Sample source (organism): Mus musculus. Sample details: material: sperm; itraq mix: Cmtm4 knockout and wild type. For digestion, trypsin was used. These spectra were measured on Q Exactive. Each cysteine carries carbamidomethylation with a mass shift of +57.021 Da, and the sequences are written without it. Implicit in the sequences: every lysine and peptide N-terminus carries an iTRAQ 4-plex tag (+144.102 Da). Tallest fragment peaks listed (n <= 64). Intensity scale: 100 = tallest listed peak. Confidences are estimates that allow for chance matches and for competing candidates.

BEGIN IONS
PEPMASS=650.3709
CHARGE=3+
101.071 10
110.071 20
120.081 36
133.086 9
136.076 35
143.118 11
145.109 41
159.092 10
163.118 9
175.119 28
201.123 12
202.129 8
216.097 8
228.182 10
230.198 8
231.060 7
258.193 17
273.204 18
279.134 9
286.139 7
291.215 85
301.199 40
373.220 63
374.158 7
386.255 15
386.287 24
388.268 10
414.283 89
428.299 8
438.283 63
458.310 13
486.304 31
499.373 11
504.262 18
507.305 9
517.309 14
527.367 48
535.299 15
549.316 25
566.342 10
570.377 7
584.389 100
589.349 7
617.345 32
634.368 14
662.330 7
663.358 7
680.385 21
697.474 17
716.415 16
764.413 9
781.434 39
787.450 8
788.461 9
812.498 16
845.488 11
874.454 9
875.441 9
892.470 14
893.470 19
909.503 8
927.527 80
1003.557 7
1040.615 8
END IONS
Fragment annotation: [(291.22, "y1"), (438.28, "y2"), (566.34, "y3"), (680.39, "y4"), (781.43, "y5"), (202.13, "b1"), (301.20, "b2"), (414.28, "b3"), (527.37, "b4"), (584.39, "b5"), (697.47, "b6"), (812.50, "b7"), (927.53, "b8"), (1040.62, "b9"), (549.32, "y3-NH3"), (663.36, "y4-NH3"), (764.41, "y5-NH3"), (892.47, "y6-NH3"), (273.20, "a2"), (386.29, "a3"), (499.37, "a4"), (216.10, "int TN"), (231.06, "int DD"), (286.14, "int GID"), (101.07, "immonium Q"), (120.08, "immonium F"), (145.11, "cleaved tag")]
Potential peptides:
1. GVLLGIDDLQTNQFK [99%]
PTMs: only the fixed ones
Elemental formula: C82[13C]6H145N21[15N]2O26
Precursor error: +1.8 ppm
Matched intensity: 61%
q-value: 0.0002
From protein: Ras GTPase-activating-like protein IQGAP2 (Iqgap2, Q3UQ44)
Residues: 1490-1504
Organism: Mus musculus
Stretches of unproven order: none